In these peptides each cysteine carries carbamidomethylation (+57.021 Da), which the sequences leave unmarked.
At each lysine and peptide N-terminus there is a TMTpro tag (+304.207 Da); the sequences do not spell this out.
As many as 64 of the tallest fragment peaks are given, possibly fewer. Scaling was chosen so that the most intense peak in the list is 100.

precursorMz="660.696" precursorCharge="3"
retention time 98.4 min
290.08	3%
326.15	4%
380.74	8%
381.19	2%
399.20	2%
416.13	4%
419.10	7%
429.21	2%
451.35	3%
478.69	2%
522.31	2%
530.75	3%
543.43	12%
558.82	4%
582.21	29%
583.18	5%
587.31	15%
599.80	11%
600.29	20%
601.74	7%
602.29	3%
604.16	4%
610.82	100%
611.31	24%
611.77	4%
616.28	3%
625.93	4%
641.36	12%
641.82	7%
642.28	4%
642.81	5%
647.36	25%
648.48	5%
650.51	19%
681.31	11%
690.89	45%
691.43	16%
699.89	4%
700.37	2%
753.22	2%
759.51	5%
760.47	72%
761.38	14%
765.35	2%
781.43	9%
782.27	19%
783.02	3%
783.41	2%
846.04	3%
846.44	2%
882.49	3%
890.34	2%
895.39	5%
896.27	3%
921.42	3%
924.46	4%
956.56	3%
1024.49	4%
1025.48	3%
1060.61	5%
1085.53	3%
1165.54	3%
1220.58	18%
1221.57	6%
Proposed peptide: GWVIPVEITVYEDR (confidence 99%)
Explained intensity: 72% | Protein match: Large ribosomal subunit protein uL11 (rplK, A0A291QE01) | Residues: 54-67 | Residues the ladder does not order: G1-V3, P5-V6, D13-R14
Ion assignments: 290.08 is y2 | 419.10 is y3 | 543.43 is b7++ | 582.21 is y4 | 583.18 is y4 iso1 | 600.29 is b8++ | 610.82 is y10++ | 641.36 is b9-H2O++ | 647.36 is b3 | 648.48 is b3 iso1 | 650.51 is b9++ | 681.31 is y5 | 690.89 is b10-H2O++ | 699.89 is b10++ | 760.47 is b4 | 761.38 is b4 iso1 | 765.35 is y6-NH3 | 781.43 is b11++ | 782.27 is y6 | 846.04 is b12++ | 895.39 is y7 | 896.27 is y7 iso1 | 956.56 is b6 | 1024.49 is y8 | 1025.48 is y8 iso1 | 1085.53 is b7 | 1220.58 is y10 | 1221.57 is y10 iso1

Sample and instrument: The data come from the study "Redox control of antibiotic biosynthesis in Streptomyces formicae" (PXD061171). The material is from Streptomyces formicae. Experimental condition: material: whole-cell biomass; medium: SFM agar; time: 5 days growth. Protein digestion was performed with trypsin. Note that the data were acquired on Orbitrap Eclipse with CID fragmentation. Low-resolution MS/MS; allow 0.5 m/z on fragment masses.